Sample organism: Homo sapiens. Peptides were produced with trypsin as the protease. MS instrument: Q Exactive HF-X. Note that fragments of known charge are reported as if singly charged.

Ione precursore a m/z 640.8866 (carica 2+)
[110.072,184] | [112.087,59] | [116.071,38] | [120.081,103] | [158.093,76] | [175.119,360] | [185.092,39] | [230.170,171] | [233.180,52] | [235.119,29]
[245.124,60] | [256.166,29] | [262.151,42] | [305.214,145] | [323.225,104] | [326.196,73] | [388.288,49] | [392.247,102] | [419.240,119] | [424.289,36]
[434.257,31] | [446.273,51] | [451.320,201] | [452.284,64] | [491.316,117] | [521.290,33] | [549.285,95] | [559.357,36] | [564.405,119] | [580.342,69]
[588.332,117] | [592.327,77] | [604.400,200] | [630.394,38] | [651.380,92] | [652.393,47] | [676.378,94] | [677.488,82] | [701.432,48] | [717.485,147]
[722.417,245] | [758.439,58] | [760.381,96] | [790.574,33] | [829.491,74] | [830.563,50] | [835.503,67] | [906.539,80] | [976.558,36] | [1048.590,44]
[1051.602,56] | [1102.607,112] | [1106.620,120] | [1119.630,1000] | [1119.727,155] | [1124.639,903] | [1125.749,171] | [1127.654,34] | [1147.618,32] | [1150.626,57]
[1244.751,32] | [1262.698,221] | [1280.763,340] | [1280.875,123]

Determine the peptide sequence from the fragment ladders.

The precursor at m/z 640.8866 with charge 2+ has a neutral mass of 1279.759 Da.

Beginning at water plus a proton (19.018), read the y ions from the C-terminus:
y1 175.119: +156.101 = R
y2 262.151: +87.032 = S
y4 446.273: +184.122 = possibly A + L/I (order not shown)
y5 559.357: +113.084 = L/I
y6 630.394: +71.037 = A
y7 701.432: +71.038 = A
y8 829.491: +128.059 = Q
From the last y ion up to MH+: 451.27 = F with the terminal +304.21

The b ions, taken from the N-terminus, build up from a proton (1.007):
b1 452.284: +451.277 = F with the terminal +304.21
b2 580.342: +128.058 = Q
b3 651.380: +71.038 = A
b4 722.417: +71.037 = A
b5 835.503: +113.086 = L/I
b6 906.539: +71.036 = A
Subtracting water and the last b ion from MH+: 356.22 = a gap (residues unknown)

Between the cleavages of b 906.539 and y 262.151, by the precursor mass: 113.08 = L/I

Assigned peptide (tmtpro)-FQAALALSR, theoretical mass 1279.757 Da. These steps cannot tell L from I.

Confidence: 99%
Fragment ions: 112.087 [imm(R-NH3)], 120.081 [imm(F)], 158.093 [y(1)-NH3], 175.119 [y(1)], 245.124 [y(2)-NH3], 262.151 [y(2)], 305.214 [intact tag], 424.289 [a(1)], 446.273 [y(4)], 452.284 [b(1)], 559.357 [y(5)], 580.342 [b(2)], 630.394 [y(6)], 651.380 [b(3)], 701.432 [y(7)], 722.417 [b(4)], 829.491 [y(8)], 835.503 [b(5)], 906.539 [b(6)], 1280.763 [precursor]